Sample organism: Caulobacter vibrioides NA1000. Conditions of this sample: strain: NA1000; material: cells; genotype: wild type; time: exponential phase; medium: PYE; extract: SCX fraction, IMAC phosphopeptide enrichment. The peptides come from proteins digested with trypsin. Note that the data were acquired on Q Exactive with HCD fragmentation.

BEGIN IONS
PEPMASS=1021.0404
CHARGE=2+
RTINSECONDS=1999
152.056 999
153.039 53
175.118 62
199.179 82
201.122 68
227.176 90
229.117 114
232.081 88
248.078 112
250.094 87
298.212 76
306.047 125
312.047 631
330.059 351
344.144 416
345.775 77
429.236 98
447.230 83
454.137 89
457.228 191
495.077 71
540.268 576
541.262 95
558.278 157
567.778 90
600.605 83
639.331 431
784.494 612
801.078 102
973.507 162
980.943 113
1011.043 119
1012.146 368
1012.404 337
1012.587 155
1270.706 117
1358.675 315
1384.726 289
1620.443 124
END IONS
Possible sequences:
  (fo)-TVDLTVDGADEIGPGLSLIK, probability 40%
Fragment annotation: 201.122 -> a2 | 229.117 -> b2 | 344.144 -> b3 | 429.236 -> a4 | 457.228 -> b4 | 540.268 -> b5-H2O | 558.278 -> b5 | 639.331 -> b6-H2O | 784.494 -> y8 | 1384.726 -> y14